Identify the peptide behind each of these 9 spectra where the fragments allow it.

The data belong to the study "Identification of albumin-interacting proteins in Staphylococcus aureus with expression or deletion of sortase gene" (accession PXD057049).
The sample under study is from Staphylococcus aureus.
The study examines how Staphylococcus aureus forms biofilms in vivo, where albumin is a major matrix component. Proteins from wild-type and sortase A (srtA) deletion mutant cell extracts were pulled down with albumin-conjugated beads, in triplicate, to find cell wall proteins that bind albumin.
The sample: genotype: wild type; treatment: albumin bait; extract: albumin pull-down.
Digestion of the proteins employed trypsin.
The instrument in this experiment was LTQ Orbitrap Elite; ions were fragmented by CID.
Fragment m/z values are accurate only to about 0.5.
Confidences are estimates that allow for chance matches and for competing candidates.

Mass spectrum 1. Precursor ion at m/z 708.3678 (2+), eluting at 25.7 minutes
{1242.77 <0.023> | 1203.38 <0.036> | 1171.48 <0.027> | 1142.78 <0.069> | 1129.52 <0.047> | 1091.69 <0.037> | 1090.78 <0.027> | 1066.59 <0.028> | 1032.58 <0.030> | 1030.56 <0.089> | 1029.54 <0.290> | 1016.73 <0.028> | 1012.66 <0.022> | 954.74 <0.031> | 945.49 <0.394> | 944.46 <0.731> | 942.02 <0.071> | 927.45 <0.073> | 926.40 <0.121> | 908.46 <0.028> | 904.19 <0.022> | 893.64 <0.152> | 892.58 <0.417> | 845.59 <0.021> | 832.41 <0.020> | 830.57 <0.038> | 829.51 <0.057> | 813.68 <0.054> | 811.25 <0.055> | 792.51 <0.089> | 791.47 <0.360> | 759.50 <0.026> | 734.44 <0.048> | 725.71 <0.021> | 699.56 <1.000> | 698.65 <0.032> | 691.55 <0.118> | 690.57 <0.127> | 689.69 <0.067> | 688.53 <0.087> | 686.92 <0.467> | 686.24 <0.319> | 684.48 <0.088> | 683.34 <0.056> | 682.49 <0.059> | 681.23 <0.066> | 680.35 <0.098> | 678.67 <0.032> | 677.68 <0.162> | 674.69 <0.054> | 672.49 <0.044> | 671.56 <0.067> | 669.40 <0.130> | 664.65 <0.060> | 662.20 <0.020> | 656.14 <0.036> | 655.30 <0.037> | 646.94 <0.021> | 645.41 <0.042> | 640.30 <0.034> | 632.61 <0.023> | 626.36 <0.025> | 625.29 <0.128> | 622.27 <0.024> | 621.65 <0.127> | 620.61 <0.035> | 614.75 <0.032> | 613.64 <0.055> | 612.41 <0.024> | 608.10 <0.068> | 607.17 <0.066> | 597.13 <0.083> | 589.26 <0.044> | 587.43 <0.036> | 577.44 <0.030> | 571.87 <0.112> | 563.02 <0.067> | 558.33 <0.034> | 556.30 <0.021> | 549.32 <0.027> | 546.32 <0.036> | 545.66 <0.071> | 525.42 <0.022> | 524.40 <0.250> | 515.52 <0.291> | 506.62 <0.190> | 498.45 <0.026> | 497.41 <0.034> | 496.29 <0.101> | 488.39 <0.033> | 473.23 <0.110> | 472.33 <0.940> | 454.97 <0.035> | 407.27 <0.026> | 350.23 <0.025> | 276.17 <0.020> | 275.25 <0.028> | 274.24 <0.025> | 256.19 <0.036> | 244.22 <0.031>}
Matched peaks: b3-H2O 256.19, b3 274.24, y2 276.17, y4 472.33, y4 iso1 473.23, a5 496.29, y9²⁺ 515.52, b5 524.40, b5 iso1 525.42, y10²⁺ 571.87, y5 587.43, y11²⁺ or b12²⁺ 621.65, b6 625.29, b6 iso1 626.36, b7 682.49, prec-H2O²⁺ 699.56, y6 734.44, y7 791.47, y7 iso1 792.51, b8 829.51, b8 iso1 830.57, y8 892.58, y8 iso1 893.64, b9-H2O 926.40, b9-H2O iso1 927.45, b9 944.46, b9 iso1 945.49, y9 1029.54, y9 iso1 1030.56
Shortlist:
1. SSVLHTGFDPVTR	almost certain
Molecular formula: C62H98N18O20
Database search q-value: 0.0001

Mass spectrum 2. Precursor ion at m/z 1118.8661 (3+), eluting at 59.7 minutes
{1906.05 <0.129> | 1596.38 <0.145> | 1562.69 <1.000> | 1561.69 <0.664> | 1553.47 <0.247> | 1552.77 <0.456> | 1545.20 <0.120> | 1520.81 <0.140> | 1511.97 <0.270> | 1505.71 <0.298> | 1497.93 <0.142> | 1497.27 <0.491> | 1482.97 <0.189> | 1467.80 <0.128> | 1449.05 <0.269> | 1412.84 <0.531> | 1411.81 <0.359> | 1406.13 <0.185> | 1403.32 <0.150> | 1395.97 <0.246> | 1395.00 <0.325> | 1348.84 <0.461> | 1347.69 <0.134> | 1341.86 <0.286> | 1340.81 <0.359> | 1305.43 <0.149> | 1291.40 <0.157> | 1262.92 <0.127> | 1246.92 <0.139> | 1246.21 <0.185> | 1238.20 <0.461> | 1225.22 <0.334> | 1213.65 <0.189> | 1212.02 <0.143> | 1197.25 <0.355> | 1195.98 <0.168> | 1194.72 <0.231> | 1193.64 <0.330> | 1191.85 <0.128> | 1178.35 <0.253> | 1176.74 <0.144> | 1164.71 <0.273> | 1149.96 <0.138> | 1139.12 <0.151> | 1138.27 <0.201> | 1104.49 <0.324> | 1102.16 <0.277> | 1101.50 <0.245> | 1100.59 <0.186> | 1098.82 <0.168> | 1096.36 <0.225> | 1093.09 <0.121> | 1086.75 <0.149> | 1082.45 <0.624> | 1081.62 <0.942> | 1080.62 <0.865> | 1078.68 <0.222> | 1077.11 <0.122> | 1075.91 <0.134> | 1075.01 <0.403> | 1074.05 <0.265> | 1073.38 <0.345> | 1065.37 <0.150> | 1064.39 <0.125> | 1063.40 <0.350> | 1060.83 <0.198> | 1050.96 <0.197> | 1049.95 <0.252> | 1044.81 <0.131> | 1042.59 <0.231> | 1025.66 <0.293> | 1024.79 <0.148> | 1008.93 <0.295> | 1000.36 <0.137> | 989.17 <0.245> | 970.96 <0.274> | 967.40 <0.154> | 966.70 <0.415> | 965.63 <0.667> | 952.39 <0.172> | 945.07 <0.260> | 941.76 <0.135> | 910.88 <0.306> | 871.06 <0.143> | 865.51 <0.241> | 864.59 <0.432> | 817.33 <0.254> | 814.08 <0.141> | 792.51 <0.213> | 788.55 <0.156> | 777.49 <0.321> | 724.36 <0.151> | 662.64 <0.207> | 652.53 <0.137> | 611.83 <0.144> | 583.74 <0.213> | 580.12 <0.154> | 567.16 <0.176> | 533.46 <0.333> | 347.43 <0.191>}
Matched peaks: y3 347.43, y4 533.46, y5 662.64, b14²⁺ 724.36, y6 777.49, y7 864.59, y7 iso1 865.51, y8 965.63, y8 iso1 966.70, y9 1080.62, b19²⁺ 1081.62, y18²⁺ 1104.49, b20²⁺ 1138.27, y10 1193.64, y10 iso1 1194.72, b21²⁺ 1195.98, b22²⁺ 1246.21, b12 1262.92, y11 1340.81, y11 iso1 1341.86, a13 1348.84, y23²⁺ 1395.00, b25²⁺ 1411.81, y25²⁺ 1511.97, b27²⁺ 1561.69
Shortlist:
1. GFGAYAPEKIIDNAYFEQFLDTSDEWISK	almost certain
Molecular formula: C156H220N34O49
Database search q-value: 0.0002

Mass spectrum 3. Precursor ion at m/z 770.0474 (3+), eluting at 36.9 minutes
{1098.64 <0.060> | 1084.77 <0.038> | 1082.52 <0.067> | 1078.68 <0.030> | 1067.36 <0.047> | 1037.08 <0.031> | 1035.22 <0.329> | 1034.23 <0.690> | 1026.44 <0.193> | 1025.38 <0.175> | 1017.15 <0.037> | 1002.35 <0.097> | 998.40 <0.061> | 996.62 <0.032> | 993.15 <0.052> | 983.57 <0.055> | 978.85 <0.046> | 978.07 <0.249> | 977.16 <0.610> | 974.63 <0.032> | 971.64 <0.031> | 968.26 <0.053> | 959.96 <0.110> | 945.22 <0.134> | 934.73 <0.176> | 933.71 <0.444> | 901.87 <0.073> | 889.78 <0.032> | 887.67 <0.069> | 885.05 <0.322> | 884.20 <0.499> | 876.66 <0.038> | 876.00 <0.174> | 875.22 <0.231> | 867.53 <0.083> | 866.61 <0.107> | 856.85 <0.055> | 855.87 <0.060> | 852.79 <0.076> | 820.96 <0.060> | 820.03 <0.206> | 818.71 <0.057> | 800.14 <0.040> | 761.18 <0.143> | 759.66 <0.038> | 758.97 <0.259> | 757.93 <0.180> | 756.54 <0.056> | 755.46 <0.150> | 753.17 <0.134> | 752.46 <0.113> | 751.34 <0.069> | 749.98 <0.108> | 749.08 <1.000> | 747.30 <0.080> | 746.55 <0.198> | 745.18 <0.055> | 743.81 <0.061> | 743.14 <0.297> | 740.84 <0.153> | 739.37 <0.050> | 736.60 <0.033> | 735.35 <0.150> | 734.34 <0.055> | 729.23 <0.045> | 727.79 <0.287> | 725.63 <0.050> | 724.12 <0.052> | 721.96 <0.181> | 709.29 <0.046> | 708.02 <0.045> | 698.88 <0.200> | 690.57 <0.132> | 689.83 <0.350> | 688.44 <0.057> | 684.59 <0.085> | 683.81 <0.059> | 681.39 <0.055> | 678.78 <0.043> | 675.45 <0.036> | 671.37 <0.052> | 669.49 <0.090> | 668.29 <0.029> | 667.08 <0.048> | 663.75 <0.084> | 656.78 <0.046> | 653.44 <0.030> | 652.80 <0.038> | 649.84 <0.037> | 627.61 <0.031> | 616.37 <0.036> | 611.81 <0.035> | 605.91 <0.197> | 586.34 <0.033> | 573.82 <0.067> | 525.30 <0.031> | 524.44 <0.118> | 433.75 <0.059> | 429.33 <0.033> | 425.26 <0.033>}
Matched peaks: y10²⁺ 605.91, y11²⁺ 663.75, y18³⁺ 689.83, y12²⁺ 698.88, b14²⁺ 721.96, y20³⁺ or y13-H2O²⁺ 746.55, y13²⁺ 755.46, y14²⁺ 820.03, y7 866.61, y15²⁺ 884.20, y16²⁺ 933.71, y17²⁺ 977.16, b10 983.57, y18²⁺ 1034.23, y9 1082.52, b11 1098.64
Shortlist:
1. AGINSVQELADKSEADM[+15.9949]MKVR	about even
2. AGINSVQELADKSEADMM[+15.9949]KVR	about even

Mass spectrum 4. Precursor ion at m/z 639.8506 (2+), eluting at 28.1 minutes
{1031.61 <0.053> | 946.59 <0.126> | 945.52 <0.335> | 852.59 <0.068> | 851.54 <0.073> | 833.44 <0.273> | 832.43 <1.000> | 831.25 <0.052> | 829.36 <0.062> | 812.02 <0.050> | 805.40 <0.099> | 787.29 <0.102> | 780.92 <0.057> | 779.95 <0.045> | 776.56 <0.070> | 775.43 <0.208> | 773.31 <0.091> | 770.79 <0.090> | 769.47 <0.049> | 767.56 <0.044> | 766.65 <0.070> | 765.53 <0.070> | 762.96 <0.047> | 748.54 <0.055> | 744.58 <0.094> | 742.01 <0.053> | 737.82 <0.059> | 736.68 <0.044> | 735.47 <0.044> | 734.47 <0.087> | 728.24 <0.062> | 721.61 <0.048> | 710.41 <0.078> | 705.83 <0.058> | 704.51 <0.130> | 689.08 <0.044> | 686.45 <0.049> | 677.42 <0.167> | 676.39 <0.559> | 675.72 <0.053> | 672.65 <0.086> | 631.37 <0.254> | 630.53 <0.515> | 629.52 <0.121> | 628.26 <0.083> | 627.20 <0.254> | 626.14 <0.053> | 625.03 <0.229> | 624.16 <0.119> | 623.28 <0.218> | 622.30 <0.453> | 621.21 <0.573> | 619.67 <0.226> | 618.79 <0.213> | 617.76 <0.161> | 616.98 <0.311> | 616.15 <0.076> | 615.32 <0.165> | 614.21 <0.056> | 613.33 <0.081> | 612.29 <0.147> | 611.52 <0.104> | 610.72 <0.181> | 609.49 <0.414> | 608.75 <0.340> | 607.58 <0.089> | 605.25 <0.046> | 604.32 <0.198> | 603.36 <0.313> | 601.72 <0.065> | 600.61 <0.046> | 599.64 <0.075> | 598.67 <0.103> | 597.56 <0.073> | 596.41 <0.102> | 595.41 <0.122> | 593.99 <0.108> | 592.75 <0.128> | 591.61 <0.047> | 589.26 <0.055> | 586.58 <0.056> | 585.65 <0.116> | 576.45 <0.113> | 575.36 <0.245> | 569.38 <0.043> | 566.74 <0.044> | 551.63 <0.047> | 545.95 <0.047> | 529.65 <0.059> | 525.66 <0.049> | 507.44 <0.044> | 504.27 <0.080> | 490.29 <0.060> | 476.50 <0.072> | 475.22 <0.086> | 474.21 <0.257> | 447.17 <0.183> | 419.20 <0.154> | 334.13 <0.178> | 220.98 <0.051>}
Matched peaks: b3 334.13, a4 419.20, b4 447.17, y4 474.21, y4 iso1 475.22, b5 504.27, y5 575.36, y5 iso1 576.45, b6 603.36, prec-H2O²⁺ 630.53, y6 676.39, y6 iso1 677.42, b7-H2O 686.45, b7 704.51, y7 775.43, y7 iso1 776.56, b8 805.40, y8 832.43, y8 iso1 833.44, y9 945.52, y9 iso1 946.59, b10 1031.61
Shortlist:
1. YGIIGVTTPETK	almost certain
Molecular formula: C58H95N13O19
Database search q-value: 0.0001

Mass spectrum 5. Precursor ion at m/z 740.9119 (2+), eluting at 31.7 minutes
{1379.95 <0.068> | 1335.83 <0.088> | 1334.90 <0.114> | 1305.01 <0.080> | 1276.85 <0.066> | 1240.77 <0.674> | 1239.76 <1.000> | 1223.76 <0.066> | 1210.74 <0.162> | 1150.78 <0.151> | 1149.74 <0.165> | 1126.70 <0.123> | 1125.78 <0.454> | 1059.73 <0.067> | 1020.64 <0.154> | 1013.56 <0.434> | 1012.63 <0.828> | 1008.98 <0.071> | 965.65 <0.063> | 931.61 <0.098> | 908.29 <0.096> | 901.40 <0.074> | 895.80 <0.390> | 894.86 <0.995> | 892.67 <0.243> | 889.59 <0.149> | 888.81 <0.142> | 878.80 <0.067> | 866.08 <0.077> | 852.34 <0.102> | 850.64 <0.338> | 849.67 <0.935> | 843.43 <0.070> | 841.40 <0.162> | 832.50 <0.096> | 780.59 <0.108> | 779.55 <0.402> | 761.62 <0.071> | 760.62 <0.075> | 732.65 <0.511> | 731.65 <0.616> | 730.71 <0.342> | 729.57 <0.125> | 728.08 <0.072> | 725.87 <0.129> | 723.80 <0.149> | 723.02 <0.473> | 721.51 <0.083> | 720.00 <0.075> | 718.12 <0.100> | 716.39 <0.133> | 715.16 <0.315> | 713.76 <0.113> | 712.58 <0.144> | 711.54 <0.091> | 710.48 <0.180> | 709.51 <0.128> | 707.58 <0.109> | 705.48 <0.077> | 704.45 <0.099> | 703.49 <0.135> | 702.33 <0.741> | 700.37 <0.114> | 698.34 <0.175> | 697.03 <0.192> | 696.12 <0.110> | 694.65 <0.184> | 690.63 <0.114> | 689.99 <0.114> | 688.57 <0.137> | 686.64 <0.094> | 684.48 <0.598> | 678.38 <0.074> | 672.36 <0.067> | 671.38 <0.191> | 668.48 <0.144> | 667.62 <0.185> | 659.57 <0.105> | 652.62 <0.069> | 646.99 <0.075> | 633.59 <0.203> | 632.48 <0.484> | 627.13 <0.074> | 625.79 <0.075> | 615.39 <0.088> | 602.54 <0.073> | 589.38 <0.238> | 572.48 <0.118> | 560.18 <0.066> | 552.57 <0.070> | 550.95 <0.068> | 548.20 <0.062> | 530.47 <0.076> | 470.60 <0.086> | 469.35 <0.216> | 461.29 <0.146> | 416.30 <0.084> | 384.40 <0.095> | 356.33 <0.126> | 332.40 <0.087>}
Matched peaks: y3 332.40, b3 356.33, y4 461.29, b4 469.35, y5 589.38, b5-NH3 615.39, b5 632.48, b5 iso1 633.59, y11²⁺ 684.48, y6 702.33, y6 iso1 703.49, b6 779.55, b6 iso1 780.59, y7-NH3 832.50, y7 849.67, y7 iso1 850.64, b7 892.67, y8 1012.63, y8 iso1 1013.56, b8 1020.64, y9 1125.78, y9 iso1 1126.70, b9 1149.74, b9 iso1 1150.78, y10 1239.76, y10 iso1 1240.77, b11 1334.90, b11 iso1 1335.83
Shortlist:
1. LKNLYFLQENAK	almost certain
Molecular formula: C69H109N17O19
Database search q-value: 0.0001

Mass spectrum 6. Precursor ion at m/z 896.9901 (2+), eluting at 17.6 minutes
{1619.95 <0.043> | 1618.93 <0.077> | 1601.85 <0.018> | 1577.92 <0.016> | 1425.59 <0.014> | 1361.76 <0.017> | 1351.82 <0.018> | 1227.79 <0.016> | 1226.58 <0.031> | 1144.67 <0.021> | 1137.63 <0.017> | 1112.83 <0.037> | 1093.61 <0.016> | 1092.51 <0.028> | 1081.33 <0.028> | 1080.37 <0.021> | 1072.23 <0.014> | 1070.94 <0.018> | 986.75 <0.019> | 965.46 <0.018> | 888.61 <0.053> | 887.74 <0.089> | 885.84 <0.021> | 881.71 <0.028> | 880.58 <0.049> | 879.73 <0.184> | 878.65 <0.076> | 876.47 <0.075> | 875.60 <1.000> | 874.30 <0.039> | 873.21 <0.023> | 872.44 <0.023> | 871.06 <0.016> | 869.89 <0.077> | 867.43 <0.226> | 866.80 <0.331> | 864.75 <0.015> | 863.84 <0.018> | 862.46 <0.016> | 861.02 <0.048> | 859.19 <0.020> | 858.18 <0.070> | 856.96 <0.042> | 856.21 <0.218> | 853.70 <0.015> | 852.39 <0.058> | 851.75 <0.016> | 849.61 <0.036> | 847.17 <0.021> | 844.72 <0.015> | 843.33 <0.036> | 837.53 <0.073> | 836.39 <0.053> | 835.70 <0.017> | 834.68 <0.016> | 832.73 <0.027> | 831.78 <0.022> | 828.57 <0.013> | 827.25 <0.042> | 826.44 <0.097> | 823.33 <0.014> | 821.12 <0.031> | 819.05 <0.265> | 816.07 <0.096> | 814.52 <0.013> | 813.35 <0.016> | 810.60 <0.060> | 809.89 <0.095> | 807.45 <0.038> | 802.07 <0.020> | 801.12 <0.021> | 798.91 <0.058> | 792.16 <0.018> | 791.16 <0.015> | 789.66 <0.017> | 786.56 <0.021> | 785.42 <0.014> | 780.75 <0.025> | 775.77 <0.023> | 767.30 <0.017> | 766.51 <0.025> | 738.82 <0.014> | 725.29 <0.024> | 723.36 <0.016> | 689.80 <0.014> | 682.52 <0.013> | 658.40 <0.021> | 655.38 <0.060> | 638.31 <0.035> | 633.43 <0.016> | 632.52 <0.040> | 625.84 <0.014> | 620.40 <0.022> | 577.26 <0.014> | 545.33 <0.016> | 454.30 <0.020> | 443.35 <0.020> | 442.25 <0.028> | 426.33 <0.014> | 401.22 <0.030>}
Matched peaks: b4 442.25, b7 807.45, b14²⁺ 809.89, prec-H2O²⁺ 887.74, b14 1618.93, b14 iso1 1619.95
Shortlist:
1. GRVEHVESNEILVRR	highly likely
Molecular formula: C75H129N27O24
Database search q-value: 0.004

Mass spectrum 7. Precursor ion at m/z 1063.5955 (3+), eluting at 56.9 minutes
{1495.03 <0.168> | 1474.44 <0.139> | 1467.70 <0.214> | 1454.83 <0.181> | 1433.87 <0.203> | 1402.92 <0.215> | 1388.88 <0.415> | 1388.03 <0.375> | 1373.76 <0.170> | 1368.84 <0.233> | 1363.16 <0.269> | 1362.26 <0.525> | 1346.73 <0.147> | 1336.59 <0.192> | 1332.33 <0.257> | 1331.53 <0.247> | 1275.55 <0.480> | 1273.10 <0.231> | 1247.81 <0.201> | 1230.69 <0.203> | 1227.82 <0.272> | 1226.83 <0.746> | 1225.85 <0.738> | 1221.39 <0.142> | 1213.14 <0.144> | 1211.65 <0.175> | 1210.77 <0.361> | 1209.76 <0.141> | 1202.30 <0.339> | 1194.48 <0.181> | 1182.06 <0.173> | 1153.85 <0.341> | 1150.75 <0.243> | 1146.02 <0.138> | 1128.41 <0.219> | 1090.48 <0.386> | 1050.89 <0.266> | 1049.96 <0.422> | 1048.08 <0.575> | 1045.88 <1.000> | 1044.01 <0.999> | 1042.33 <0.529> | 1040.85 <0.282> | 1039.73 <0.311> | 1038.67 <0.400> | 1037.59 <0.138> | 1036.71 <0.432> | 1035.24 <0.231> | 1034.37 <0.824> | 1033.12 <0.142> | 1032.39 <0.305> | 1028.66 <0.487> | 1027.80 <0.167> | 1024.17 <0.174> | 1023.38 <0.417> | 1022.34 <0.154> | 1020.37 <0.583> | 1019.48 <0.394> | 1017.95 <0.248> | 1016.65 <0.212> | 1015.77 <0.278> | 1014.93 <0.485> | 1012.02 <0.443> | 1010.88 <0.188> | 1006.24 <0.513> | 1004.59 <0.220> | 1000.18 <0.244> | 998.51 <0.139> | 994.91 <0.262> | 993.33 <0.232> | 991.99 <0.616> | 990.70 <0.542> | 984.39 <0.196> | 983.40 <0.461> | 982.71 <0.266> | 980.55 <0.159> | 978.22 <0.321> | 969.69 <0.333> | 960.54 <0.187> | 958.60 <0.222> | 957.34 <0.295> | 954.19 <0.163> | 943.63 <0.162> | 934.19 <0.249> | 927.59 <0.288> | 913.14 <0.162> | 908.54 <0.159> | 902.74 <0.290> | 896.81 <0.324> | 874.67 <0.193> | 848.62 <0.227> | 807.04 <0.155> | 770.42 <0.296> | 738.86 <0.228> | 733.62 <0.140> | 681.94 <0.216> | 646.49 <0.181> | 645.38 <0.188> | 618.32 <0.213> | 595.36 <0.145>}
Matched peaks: y5 645.38, b7 770.42, b18²⁺ 982.71, y9-NH3 998.51, y11 1225.85, y24²⁺ 1331.53, y25²⁺ 1388.03
Shortlist:
1. TAEILLENKVVGFIGELHPILAADNDLKR	highly likely
Molecular formula: C144H238N38O43
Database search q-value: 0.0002

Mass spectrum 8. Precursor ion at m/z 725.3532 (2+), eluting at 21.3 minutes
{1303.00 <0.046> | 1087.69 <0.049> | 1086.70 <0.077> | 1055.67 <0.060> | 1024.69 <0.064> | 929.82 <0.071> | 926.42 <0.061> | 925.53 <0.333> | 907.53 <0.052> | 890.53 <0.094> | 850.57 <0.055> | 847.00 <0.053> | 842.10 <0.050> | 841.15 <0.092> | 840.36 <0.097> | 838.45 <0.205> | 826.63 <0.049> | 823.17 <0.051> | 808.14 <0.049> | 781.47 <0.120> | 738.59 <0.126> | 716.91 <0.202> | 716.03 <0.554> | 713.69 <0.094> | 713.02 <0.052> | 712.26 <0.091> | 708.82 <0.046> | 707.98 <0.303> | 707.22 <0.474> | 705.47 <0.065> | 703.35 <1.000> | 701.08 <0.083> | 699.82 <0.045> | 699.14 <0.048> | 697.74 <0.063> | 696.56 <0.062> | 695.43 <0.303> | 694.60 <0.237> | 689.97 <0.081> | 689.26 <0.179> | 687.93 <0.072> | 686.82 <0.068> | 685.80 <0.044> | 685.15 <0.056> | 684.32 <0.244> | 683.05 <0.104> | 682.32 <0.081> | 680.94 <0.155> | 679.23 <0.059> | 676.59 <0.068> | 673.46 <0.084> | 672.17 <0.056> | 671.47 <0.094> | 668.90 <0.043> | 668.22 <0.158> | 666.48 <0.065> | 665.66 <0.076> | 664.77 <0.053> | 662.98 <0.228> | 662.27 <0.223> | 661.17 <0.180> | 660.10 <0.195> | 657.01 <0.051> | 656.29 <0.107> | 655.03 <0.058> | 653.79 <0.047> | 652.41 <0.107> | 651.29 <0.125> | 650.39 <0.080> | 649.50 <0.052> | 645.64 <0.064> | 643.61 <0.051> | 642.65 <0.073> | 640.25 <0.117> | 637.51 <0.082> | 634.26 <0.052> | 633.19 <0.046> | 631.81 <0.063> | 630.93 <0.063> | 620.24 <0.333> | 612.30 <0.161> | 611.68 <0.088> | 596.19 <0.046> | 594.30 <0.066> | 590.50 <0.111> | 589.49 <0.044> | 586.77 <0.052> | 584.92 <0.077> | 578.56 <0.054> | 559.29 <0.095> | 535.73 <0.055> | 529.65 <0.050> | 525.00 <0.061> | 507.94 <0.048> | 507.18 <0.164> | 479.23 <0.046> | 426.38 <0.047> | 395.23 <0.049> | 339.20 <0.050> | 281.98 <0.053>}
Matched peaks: b4 339.20, y3 395.23, b5 426.38, b7-H2O 594.30, b7 612.30, y13²⁺ 620.24, y5 637.51, b8-H2O 651.29, prec-H2O²⁺ 716.03, y7 781.47, y8 838.45, y9-H2O 907.53, y9 925.53, y9 iso1 926.42, b12 1055.67
Shortlist:
1. [-17.0265]-QVAGSVSGSGNQTFK	almost certain
Molecular formula: C61H96N18O23
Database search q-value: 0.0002

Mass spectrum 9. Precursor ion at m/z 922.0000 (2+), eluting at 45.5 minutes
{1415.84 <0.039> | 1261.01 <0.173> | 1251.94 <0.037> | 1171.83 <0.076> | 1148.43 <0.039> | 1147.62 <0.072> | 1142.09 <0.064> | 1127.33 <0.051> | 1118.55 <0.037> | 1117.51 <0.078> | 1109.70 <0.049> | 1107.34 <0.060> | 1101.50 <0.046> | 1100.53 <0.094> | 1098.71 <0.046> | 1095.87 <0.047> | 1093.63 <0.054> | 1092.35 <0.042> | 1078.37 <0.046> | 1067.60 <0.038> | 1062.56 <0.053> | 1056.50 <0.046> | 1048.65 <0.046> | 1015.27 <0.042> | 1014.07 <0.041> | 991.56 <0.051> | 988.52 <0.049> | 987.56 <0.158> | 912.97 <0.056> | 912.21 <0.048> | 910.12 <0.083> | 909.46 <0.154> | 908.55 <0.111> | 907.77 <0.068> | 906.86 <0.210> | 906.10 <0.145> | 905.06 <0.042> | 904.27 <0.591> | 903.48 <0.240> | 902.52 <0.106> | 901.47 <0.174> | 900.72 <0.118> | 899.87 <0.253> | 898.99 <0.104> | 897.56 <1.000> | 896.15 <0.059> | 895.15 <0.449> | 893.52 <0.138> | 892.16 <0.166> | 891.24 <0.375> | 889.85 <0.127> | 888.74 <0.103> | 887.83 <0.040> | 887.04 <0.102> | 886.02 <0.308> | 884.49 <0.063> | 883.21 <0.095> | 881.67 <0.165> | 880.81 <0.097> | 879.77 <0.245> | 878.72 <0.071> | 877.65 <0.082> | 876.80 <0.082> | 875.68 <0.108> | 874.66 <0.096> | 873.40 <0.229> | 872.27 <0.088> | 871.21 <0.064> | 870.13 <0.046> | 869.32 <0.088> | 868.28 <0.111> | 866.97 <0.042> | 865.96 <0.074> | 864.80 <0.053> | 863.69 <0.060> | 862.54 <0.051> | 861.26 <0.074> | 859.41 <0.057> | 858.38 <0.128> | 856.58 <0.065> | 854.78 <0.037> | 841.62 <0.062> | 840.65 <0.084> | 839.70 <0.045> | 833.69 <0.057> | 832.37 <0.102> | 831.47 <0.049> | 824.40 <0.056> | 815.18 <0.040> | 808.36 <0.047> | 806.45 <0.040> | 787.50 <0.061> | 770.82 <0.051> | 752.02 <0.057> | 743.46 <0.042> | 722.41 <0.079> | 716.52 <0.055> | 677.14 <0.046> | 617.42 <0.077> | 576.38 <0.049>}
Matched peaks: y5 617.42, y6 716.52, b7 743.46, y7 787.50, y8 858.38, y8 iso1 859.41, y9 987.56, y9 iso1 988.52, b10 1056.50, y10 1100.53, y10 iso1 1101.50, y13 1415.84
Shortlist:
1. INISDEAIEAAVKLSNR	highly likely
Molecular formula: C78H135N23O28
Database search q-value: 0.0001